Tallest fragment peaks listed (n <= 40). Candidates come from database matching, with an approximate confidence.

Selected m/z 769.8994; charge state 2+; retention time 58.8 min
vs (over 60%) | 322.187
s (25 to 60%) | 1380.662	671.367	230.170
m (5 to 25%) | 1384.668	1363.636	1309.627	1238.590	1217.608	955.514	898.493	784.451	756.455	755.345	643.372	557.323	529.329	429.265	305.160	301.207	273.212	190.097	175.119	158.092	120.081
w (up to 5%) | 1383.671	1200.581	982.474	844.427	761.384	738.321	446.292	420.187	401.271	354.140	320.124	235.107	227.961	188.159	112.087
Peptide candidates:
#1 (tmt)-AQQNINGFDFR [99%]
Modifications: a TMT 6/10/11-plex tag on the N-terminus | Share of listed intensity explained: 81% | Bonds covered: 9 of 10 | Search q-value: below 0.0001 | Protein match: EG:8D8.1 protein (fs(1)N, O76904) | Taxon: Drosophila melanogaster | Order taken from the database: F8-D9
Peak assignments: 112.087 is imm R-NH3; 120.081 is imm F; 158.092 is y1-NH3+; 175.119 is y1+; 230.170 is whole tag; 273.212 is a1+; 301.207 is b1+; 305.160 is y2-NH3+; 320.124 is internal GFD; 322.187 is y2+; 401.271 is a2+; 420.187 is y3-NH3+; 429.265 is b2+; 529.329 is a3+; 557.323 is b3+; 643.372 is a4+; 671.367 is b4+; 738.321 is y6-NH3+; 755.345 is y6+; 756.455 is a5+; 761.384 is p-NH3++; 784.451 is b5+; 898.493 is b6+; 955.514 is b7+; 982.474 is y8+; 1200.581 is b9-NH3+; 1217.608 is b9+; 1238.590 is y10+

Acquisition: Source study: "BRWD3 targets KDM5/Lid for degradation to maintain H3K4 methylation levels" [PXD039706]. The sample was sourced from Drosophila melanogaster. Recorded for this sample: material: embryos; time: 18-24 h after egg laying; extract: anti-HA immunoprecipitation; mixed conditions: BRWD3-HA IP and Oregon-R control IP, 3 replicates each. The proteins were cleaved with trypsin. Recorded with HCD fragmentation (instrument: Orbitrap Fusion).